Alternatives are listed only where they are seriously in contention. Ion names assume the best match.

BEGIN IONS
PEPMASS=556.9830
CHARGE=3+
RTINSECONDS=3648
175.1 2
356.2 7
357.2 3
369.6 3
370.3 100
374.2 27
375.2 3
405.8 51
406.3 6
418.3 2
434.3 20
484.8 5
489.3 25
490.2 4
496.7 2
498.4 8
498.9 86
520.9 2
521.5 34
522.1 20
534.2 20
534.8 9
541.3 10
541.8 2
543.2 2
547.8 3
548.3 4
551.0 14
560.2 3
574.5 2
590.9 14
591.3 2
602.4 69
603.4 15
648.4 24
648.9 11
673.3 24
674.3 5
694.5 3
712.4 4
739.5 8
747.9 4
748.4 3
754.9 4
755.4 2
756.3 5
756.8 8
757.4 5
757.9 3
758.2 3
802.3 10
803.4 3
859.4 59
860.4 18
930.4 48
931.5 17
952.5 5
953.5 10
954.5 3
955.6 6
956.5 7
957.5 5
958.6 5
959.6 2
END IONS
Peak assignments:
175.1	y1 +R
374.2	y3 +QA
560.2	y5 +AD
673.3	y6 +I
802.3	y7 +E
859.4	y8 +G
930.4	y9 +A
534.2	y10^2 +H
602.4	b3 +(tmtpro)-ALL
739.5	b4 +H
370.3	b4^2
405.8	b5^2 +A
434.3	b6^2 +G
498.9	b7^2 +E
648.4	b10^2 +IAD
712.4	b11^2 +Q
747.9	b12^2 +A
356.2	y3-H2O
543.2	y5-NH3
574.5	a3
489.3	b2 or y4
590.9	y11^2 or b9^2
551.0	precursor-H2O^3
375.2	y3+i
603.4	b3+i
674.3	y6+i
803.4	y7+i
860.4	y8+i
931.5	y9+i
Best match: (tmtpro)-ALLHAGEIADQAR (prob. 0.99)
Elemental formula: C66[13C]7H122N20[15N]2O22 | Calculated monoisotopic mass: 1667.9280 Da | Precursor mass error: -0.5 ppm | Precursor neutral mass: 1667.927 Da | Order not shown by the fragments: A1-L3, A9-D10

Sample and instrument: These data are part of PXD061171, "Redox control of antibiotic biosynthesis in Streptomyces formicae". Sample organism: Streptomyces formicae. The peptides come from proteins digested with trypsin. Instrument: Orbitrap Eclipse; fragmentation: CID. Fragment masses are of low resolution, good to about 0.5 m/z.